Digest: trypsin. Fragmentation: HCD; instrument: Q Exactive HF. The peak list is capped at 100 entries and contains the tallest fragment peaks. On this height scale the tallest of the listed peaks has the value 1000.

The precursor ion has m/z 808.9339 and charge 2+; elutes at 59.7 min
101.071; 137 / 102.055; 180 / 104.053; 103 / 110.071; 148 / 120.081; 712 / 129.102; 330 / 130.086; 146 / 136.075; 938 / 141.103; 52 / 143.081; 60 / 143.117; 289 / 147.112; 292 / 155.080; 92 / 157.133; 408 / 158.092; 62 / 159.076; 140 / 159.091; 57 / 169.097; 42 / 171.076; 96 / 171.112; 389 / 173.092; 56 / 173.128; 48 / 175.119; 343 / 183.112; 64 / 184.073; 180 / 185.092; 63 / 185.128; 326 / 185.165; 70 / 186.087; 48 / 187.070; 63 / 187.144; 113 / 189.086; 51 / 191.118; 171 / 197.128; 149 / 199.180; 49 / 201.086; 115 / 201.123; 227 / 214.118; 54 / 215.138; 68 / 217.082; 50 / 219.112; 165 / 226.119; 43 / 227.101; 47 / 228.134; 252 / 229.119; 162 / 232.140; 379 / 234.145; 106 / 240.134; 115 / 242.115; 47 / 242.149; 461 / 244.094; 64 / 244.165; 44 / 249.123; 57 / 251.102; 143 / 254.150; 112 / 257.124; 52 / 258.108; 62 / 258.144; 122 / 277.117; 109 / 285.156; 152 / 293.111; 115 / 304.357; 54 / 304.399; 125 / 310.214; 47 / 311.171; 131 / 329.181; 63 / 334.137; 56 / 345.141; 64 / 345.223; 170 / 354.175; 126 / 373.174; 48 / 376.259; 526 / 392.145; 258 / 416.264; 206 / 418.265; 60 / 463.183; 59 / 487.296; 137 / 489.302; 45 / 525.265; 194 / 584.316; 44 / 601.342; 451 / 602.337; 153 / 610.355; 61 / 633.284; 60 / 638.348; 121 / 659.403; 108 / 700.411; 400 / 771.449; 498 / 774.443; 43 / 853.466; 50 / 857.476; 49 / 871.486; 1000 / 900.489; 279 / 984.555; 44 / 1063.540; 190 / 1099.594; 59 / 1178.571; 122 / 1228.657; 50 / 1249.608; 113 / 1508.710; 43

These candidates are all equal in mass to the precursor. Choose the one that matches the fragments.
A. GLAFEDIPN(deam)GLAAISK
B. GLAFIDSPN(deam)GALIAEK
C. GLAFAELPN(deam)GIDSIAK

Choose A, GLAFEDIPN(deam)GLAAISK.

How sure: 98%
Peak annotations:
mz,ion
102.055,imm E
120.081,imm F
129.102,y1-H2O
130.086,y1-NH3
143.117,a2
147.112,y1
171.112,b2
234.145,y2
242.149,b3
392.145,int. FED
418.265,y4
463.183,int. AFED
489.302,y5
525.265,int. PN(deam)GLAA
633.284,b6
659.403,y7
774.443,y8
853.466,y9-H2O
871.486,y9
1099.594,y11